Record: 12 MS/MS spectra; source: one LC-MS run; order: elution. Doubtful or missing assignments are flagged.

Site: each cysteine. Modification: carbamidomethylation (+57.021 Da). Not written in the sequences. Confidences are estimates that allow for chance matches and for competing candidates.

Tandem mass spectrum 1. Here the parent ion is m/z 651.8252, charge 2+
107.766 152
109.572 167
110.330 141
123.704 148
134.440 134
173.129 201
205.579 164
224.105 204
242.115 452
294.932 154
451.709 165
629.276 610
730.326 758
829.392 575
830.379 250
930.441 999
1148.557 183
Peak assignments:
y(6) 629.276
y(7) +T 730.326
y(8) +V 829.392
y(9) +T 930.441
b(3)-H2O 242.115
Peptide candidates:
1. ATSITVTGSGSCR[Label:13C(6)] | 0.90
Calculated mass: 1301.6341 Da | Mass error: +1.3 ppm | Bonds covered: 4 of 12 | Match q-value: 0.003

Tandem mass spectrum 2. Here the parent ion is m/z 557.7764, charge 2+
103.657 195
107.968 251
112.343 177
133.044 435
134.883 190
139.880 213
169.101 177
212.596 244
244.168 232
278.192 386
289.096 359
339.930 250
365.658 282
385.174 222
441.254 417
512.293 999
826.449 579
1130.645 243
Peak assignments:
y(2) +PR[Label:13C(6)] 278.192
y(3) +Y 441.254
y(4) +A 512.293
y(7) +SNI 826.449
b(3) +AGC 289.096
imm. C(cam) 133.044
Peptide candidates:
1. AGCSNIAYPR[Label:13C(6)] | 0.75

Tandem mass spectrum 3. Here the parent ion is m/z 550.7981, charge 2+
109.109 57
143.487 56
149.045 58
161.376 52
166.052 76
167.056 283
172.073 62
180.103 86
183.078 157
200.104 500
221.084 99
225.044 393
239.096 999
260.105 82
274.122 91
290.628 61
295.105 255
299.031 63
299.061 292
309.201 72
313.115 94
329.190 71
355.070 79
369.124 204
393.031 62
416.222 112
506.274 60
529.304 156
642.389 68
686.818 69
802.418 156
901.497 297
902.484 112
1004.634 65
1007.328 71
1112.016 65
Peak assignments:
y(3) +SSK[Label:13C(6)15N(2)] 329.190
y(4) +S 416.222
y(5) +I 529.304
y(6) +L 642.389
y(7) +C 802.418
b(2) +AQ 200.104
y(9)-H2O 2+ 506.274
b(2)-NH3 183.078
Peptide candidates:
1. AQVCLISSSK[Label:13C(6)15N(2)] | 0.99
Calculated mass: 1099.5787 Da | Mass error: +2.7 ppm | Bonds covered: 6 of 9 | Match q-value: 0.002

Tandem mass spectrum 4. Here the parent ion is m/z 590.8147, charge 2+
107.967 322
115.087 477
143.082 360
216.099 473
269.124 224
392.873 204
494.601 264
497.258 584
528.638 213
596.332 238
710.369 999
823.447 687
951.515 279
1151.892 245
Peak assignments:
y(4) 497.258
y(5) +V 596.332
y(6) +N 710.369
y(7) +I 823.447
y(8) +Q 951.515
b(2) +AA 143.082
a(2) 115.087
int(SQ) 216.099
Peptide candidates:
1. AASQINVCGVR[Label:13C(6)] | 0.99
Calculated mass: 1179.6126 Da | Mass error: +1.9 ppm | Bonds covered: 6 of 10 | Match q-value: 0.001

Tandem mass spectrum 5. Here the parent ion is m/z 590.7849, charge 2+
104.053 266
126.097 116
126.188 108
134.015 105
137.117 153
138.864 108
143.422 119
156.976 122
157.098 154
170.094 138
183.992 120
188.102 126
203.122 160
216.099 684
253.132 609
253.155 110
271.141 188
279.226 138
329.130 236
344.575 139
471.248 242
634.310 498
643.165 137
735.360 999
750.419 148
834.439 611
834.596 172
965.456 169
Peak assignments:
y(5) 471.248
y(6) +Y 634.310
y(7) +T 735.360
y(8) +V 834.439
y(9) +M 965.456
b(3) +GGT 216.099
y(1)-H2O 137.117
b(4)-H2O 329.130
a(3) 188.102
imm. M 104.053
Peptide candidates:
1. GGTMVTYGGMAK[Label:13C(6)15N(2)] | 0.90
Calculated mass: 1179.5508 Da | Mass error: +3.8 ppm | Bonds covered: 5 of 11 | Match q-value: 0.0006

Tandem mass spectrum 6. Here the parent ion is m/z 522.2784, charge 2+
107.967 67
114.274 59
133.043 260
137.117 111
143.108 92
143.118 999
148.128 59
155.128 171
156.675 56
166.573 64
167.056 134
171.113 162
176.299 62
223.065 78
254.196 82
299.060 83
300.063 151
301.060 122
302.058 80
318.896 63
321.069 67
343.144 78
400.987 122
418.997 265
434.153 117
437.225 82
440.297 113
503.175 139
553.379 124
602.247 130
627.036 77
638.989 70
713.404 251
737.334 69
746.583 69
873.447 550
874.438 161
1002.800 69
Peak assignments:
y(1) +K[Label:13C(6)15N(2)] 155.128
y(2) +V 254.196
y(4) +SV 440.297
y(5) +L 553.379
y(6) +C 713.404
y(7) +C 873.447
y(7) 2+ 437.225
b(2) +AV 171.113
y(1)-H2O 137.117
a(2) 143.118
int(CC) 321.069
int(CCL) 434.153
imm. C(cam) 133.043
Peptide candidates:
1. AVCCLSVVK[Label:13C(6)15N(2)] | 0.99
Calculated mass: 1042.5395 Da | Mass error: +2.7 ppm | Bonds covered: 6 of 8 | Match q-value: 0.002

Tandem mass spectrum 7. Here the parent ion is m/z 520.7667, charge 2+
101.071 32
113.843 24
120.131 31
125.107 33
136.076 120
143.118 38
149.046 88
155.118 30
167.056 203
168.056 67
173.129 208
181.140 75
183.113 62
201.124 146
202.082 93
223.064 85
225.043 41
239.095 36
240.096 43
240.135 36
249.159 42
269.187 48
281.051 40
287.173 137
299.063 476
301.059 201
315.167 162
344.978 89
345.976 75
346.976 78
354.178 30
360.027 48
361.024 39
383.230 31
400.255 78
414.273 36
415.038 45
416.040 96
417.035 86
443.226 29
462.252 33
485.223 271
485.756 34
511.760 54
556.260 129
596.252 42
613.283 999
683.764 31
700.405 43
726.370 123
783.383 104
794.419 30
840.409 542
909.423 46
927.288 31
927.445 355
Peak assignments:
y(1) +R[Label:13C(6)] 181.140
y(4) +GSC 485.223
y(5) +A 556.260
y(6) +G 613.283
y(7) +L 726.370
y(8) +G 783.383
y(9) +G 840.409
y(10) +S 927.445
b(2) +LS 201.124
b(4) +GG 315.167
y(6)-NH3 596.252
y(10)-H2O 909.423
b(2)-H2O 183.113
b(3)-H2O 240.135
a(2) 173.129
a(4) 287.173
p-H2O 2+ 511.760
int(SGG) 202.082
Peptide candidates:
1. LSGGLGAGSCR[Label:13C(6)] | 0.99
Calculated mass: 1039.5176 Da | Mass error: +1.2 ppm | Bonds covered: 8 of 10 | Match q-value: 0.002

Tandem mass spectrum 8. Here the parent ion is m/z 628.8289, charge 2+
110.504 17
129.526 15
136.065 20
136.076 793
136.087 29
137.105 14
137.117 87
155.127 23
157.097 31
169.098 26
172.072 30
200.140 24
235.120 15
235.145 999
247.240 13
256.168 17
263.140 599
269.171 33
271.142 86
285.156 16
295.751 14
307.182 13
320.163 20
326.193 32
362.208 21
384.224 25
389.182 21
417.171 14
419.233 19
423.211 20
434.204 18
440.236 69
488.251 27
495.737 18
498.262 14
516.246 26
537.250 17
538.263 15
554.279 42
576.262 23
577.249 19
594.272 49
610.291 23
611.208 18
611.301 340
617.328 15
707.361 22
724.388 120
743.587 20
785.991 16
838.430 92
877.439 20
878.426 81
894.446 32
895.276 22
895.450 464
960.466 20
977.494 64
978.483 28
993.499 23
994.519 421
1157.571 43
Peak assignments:
y(1) +K[Label:13C(6)15N(2)] 155.127
y(2) +N 269.171
y(3) +G 326.193
y(4) +N 440.236
y(5) +N 554.279
y(6) +G 611.301
y(7) +L 724.388
y(8) +N 838.430
y(9) +G 895.450
y(10) +V 994.519
b(2) +VY 263.140
b(3) +V 362.208
b(4) +G 419.233
y(1)-H2O 137.117
y(4)-NH3 423.211
y(5)-NH3 537.250
y(6)-NH3 594.272
y(7)-NH3 707.361
y(9)-NH3 878.426
y(10)-NH3 977.494
b(5)-NH3 516.246
a(2) 235.145
int(VG) 157.097
int(GN) 172.072
int(VGN) 271.142
int(GNL) 285.156
int(YVG) 320.163
int(VGNL) 384.224
int(YVGN) 434.204
imm. Y 136.076
Peptide candidates:
1. VYVGNLGNNGNK[Label:13C(6)15N(2)] | 0.99
Calculated mass: 1255.6400 Da | Mass error: +2.5 ppm | Bonds covered: 10 of 11 | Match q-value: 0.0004

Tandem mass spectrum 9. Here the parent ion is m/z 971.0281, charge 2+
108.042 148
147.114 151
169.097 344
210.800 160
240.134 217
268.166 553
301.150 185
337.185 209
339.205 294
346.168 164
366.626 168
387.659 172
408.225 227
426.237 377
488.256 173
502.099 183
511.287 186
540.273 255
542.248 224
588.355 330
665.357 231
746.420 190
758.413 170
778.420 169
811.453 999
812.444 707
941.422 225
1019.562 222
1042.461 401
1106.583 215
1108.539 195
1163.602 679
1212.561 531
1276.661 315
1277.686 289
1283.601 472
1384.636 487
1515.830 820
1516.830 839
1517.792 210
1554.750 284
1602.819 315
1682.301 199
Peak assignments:
y(6) 588.355
y(8) +AS 746.420
y(11) +TAT 1019.562
y(12) +S 1106.583
y(13) +G 1163.602
y(17) 1515.830
y(17) 2+ 758.413
b(2) +AP 169.097
b(3) +V 268.166
b(4) +A 339.205
b(5) +S 426.237
b(8) +PAA 665.357
b(5)-H2O 408.225
int(PAA) 240.134
int(PAAP) 337.185
y(17) isotope 1516.830
Peptide candidates:
1. APVASPAALGSTATASPAAPAR[Label:13C(6)] | 0.90
Calculated mass: 1940.0423 Da | Mass error: -0.3 ppm | Bonds covered: 10 of 21 | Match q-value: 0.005

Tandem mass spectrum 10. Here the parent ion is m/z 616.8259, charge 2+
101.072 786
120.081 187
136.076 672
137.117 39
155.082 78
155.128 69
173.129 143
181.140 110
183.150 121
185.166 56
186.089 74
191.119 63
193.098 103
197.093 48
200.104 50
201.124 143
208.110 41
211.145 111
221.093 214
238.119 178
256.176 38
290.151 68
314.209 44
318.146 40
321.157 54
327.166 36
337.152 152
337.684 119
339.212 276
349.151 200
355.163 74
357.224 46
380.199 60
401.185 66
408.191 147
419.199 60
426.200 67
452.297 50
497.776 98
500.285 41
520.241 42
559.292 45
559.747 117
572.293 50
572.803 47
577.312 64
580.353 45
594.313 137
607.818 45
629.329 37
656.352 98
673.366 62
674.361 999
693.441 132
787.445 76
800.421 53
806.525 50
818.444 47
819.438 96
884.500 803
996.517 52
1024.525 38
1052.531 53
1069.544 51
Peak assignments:
y(1) +K[Label:13C(6)15N(2)] 155.128
y(2) +T 256.176
y(3) +T 357.224
y(5) +GY 577.312
y(6) +P 674.361
y(6) 2+ 337.684
y(7) +L 787.445
y(8) +P 884.500
b(2) +YG 221.093
b(3) +Q 349.151
b(5) +PL 559.292
y(1)-H2O 137.117
y(3)-H2O 339.212
y(9)-H2O 2+ 497.776
a(2) 193.098
a(3) 321.157
p-H2O 2+ 607.818
int(PG) 155.082
int(PL-CO) 183.150
int(GQ) 186.089
int(PL) 211.145
int(PGY) 318.146
int(PGYTT) 520.241
int(PLPGYT) 629.329
imm. Q 101.072
imm. Y 136.076
Peptide candidates:
1. YGQPLPGYTTK[Label:13C(6)15N(2)] | 0.99
Calculated mass: 1231.6328 Da | Mass error: +3.6 ppm | Bonds covered: 8 of 10 | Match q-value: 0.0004

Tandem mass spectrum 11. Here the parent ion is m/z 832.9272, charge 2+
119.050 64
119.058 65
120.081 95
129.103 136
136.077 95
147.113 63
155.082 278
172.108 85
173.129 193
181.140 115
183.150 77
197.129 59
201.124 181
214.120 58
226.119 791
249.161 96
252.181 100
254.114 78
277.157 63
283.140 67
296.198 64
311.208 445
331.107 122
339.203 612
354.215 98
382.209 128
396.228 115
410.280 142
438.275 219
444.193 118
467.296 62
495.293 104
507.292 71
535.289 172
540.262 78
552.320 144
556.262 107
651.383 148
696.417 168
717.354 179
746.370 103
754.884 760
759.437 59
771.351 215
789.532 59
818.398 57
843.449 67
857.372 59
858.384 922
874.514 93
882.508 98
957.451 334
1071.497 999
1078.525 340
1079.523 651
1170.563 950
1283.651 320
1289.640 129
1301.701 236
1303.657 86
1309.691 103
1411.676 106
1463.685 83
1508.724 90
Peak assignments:
y(1) +R[Label:13C(6)] 181.140
y(3) +SQ 396.228
y(4) +C 556.262
y(6) +SQ 771.351
y(7) +S 858.384
y(8) +V 957.451
y(9) +N 1071.497
y(10) +V 1170.563
y(11) +I 1283.651
y(14) 2+ +PGA 754.884
b(5) 382.209
b(6) +I 495.293
y(14)-NH3 2+ 746.370
a(2) 129.103
a(5) 354.215
a(6) 467.296
int(PG) 155.082
int(VP) 197.129
int(VN) 214.120
int(PGA) 226.119
int(PGAI) 339.203
int(PGAIV) 438.275
Peptide candidates:
1. GVPGAIVNVSSQCSQR[Label:13C(6)] | 0.99
Calculated mass: 1663.8407 Da | Mass error: -0.5 ppm | Bonds covered: 10 of 15 | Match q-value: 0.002

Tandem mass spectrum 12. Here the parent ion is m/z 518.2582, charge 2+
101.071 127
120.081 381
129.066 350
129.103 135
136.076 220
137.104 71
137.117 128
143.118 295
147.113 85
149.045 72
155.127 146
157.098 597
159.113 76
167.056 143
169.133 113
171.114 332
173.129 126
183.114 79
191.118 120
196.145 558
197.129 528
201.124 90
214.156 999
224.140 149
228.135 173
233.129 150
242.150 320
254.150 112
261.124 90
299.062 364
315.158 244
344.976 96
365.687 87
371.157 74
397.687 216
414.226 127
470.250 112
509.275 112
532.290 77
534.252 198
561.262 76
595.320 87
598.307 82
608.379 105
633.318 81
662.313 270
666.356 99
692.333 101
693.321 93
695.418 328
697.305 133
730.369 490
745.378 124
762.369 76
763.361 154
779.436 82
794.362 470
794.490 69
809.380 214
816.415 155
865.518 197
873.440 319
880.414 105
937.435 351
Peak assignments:
y(1) +K[Label:13C(6)15N(2)] 155.127
y(4) +TM[Oxidation]M 534.252
y(6) +PY 794.362
y(6) 2+ 397.687
b(2) +QI 242.150
y(1)-H2O 137.117
y(4)-CH4SO 470.250
y(5)-CH4SO 633.318
y(6)-CH4SO 730.369
y(6)-CH4SO 2+ 365.687
b(2)-H2O 224.140
a(1) 101.071
a(2) 214.156
imm. Y 136.076
Peptide candidates:
1. QIPYTM[Oxidation]MK[Label:13C(6)15N(2)] | 0.30
2. QIPYTMM[Oxidation]K[Label:13C(6)15N(2)] | 0.20

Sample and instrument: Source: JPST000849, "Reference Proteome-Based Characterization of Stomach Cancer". Sample origin: Homo sapiens. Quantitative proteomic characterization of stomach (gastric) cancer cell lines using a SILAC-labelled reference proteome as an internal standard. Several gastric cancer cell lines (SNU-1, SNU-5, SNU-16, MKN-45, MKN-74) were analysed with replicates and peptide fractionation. Sample conditions: strain: SNU-5; material: cells; health: stomach cancer; fraction: fraction 7. The digest was prepared with trypsin. How were the spectra acquired? On Q Exactive, using HCD.